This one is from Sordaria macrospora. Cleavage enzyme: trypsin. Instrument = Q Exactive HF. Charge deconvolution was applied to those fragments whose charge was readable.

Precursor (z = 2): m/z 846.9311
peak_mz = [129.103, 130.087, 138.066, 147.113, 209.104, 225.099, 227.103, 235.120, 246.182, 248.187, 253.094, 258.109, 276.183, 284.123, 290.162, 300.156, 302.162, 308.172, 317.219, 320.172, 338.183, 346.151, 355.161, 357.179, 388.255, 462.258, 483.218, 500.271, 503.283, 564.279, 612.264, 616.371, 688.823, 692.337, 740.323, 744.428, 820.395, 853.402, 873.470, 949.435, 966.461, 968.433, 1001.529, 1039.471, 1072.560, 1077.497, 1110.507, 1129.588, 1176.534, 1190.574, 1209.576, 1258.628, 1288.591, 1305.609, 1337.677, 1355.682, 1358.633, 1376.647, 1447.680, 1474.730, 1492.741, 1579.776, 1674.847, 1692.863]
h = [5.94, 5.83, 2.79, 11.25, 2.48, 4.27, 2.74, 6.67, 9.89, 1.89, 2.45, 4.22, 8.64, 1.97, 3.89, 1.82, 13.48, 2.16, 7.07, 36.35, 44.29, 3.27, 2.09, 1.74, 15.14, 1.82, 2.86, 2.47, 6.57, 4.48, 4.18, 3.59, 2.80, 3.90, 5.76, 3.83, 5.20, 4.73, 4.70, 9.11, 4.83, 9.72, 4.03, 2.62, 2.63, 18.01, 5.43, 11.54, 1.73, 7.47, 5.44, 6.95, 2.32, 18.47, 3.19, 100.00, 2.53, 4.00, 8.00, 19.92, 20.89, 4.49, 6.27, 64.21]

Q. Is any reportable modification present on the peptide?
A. No modifications to list.

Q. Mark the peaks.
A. {"y1": 147.11, "y2": 246.18, "y3": 317.22, "y4": 388.26, "y5": 503.28, "y6": 616.37, "y7": 744.43, "y8": 873.47, "y9": 1001.53, "y10": 1072.56, "y11": 1129.59, "y12": 1258.63, "y13": 1355.68, "y14": 1492.74, "y15": 1579.78, "b3": 338.18, "b5": 564.28, "b7": 692.34, "b8": 820.40, "b9": 949.44, "b10": 1077.50, "b11": 1190.57, "b12": 1305.61, "b13": 1376.65, "b13^2": 688.82, "b14": 1447.68, "y1-H2O": 129.10, "y1-NH3": 130.09, "y13-H2O": 1337.68, "y14-H2O": 1474.73, "b3-H2O": 320.17, "b12-NH3": 1288.59, "b13-H2O": 1358.63, "parent": 1692.86, "int. SH": 225.10, "int. PE": 227.10, "int. HP": 235.12, "int. QE": 258.11, "int. PEG": 284.12, "int. IDA": 300.16, "int. PEGA": 355.16, "int. QID": 357.18, "int. PEGAQ": 483.22, "int. PEGAQE": 612.26}

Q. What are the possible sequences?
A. LSHPEGAQEQIDAAVK (99%)

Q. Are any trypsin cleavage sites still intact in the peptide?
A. Count: 0.